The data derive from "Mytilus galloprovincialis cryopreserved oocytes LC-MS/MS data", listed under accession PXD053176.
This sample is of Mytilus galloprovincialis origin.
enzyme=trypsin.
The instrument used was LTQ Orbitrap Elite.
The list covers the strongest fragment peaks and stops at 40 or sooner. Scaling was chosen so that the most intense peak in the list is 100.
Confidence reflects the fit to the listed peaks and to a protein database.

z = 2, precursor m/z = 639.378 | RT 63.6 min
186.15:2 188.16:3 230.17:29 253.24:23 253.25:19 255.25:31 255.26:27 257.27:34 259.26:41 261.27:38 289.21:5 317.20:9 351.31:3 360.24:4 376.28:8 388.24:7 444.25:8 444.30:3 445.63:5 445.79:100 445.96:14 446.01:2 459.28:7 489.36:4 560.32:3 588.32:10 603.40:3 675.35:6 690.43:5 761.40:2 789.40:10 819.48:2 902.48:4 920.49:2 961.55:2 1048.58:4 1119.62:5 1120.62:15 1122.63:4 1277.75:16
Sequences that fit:
#1 (+229.16)-SAAESNLK(+229.16), 0.99
Formula: C49[13C]8H98N12[15N]2O18 | Calculated monoisotopic mass: 1276.7393 Da | Intensity explained: 26% | Cleavages seen: 7 of 7 | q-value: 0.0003 | Protein match: aldehyde dehydrogenase (NAD(+)) (MGAL_10B044664, A0A8B6CHV9) | Observed mass: 1276.741 Da
Marked peaks:
186.15 2 none
188.16 3 none
230.17 29 intact tag
253.24 23 none
253.25 19 none
255.25 31 none
255.26 27 none
257.27 34 none
259.26 41 none
261.27 38 none
289.21 5 a(1)
317.20 9 b(1)
351.31 3 none
360.24 4 a(2)
376.28 8 y(1)
388.24 7 b(2)
444.25 8 none
444.30 3 none
445.63 5 none
445.79 100 none
445.96 14 none
446.01 2 none
459.28 7 b(3)
489.36 4 y(2)
560.32 3 a(4)
588.32 10 b(4)
603.40 3 y(3)
675.35 6 b(5)
690.43 5 y(4)
761.40 2 a(6)
789.40 10 b(6)
819.48 2 y(5)
902.48 4 b(7)
920.49 2 none
961.55 2 y(7)
1048.58 4 none
1119.62 5 none
1120.62 15 none
1122.63 4 none
1277.75 16 prec